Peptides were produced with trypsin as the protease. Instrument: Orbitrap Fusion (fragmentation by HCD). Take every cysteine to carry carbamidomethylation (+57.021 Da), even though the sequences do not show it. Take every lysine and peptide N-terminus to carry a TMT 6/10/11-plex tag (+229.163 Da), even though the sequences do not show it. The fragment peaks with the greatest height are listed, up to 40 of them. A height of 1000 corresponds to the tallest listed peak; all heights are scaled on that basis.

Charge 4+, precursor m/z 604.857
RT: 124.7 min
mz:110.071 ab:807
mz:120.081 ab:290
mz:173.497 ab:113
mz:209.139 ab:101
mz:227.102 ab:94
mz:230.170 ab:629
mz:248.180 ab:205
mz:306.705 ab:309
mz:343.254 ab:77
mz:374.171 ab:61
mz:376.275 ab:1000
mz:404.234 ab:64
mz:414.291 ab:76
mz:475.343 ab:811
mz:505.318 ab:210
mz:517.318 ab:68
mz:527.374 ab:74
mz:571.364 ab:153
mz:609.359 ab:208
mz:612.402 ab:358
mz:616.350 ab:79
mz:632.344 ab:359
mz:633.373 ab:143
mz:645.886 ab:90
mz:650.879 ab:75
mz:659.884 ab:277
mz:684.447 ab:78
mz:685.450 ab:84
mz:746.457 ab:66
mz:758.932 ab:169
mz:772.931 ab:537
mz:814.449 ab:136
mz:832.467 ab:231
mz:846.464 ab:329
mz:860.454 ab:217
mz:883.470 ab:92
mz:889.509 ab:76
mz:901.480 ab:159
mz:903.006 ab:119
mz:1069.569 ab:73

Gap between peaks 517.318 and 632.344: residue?
The spacing of 115.026 matches aspartate (D), whose residue mass is 115.027.

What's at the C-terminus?
Lysine, symbol K.

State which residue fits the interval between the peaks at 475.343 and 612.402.
It works out to 137.059, which fits histidine (H) (residue mass 137.059).

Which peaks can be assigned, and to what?
376.275 y(1)+ | 475.343 y(2)+ | 110.071 Imm-H | 230.170 whole tag | 772.931 b(10)++ | 632.344 b(4)+ | 612.402 y(3)+ | 846.464 b(11)++ | 306.705 y(3)++ | 120.081 Imm-F | 659.884 b(8)++ | 860.454 b(6)+ | 609.359 b(7)++ | 903.006 b(12)++ | 227.102 int PE | 650.879 b(8)-H2O++ | 517.318 b(3)+ | 404.234 b(2)+ | 374.171 int PEF

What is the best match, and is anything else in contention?
1. SSLDLDKTPEFLHVK (99%)

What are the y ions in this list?
y1, y2 and y3.